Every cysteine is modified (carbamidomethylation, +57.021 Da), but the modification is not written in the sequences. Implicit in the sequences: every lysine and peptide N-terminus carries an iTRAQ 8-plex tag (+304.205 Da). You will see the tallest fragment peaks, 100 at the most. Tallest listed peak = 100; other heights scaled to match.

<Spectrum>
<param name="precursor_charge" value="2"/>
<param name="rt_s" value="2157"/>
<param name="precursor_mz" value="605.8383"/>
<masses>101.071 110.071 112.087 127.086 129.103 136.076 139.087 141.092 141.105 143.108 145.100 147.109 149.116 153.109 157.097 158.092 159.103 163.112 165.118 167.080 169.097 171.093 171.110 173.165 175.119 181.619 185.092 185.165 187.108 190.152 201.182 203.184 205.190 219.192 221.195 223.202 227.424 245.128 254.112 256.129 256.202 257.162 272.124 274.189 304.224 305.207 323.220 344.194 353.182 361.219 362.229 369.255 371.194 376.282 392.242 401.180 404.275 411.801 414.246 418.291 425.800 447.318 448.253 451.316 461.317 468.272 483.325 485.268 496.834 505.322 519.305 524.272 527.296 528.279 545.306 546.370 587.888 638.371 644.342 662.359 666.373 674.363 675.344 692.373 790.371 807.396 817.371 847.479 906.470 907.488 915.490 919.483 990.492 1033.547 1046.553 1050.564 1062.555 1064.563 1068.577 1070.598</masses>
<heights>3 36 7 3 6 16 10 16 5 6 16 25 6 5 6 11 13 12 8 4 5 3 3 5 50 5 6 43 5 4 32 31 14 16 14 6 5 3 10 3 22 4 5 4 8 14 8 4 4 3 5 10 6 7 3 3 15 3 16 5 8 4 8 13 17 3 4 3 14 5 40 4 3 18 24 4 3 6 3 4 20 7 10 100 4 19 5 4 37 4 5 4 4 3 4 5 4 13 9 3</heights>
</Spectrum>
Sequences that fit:
- VDFPSSVR (secure)
Chemical formula: C47[13C]7H87N14[15N]O16
Precursor mass error: -3.3 ppm
Matched intensity: 36%
Bonds covered: 7 of 7
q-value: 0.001
Protein match: Activator 1 subunit 5 (RFC5, A0A8C2XV94)
Observed mass: 1209.662 Da
Residues the ladder does not order: none
Explained peaks:
692.373 y6
175.119 y1
519.305 b2
545.306 y5
666.373 b3
807.396 y7
528.279 y5-17
404.275 b1
158.092 y1-17
254.112 int(PSS-18)
675.344 y6-17
448.253 y4
674.363 y6-18
112.087 R-17 immonium
376.282 a1
371.194 int(PSSV)
638.371 a3
272.124 int(PSS)
257.162 y2-17
344.194 y3-17
919.483 b6-18
274.189 y2
790.371 y7-17
361.219 y3
527.296 y5-18

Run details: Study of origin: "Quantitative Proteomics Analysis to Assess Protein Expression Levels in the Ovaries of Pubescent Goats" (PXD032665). Sample from Capra hircus. Proteolytic enzyme: trypsin. The mass spectrometer was Q Exactive HF.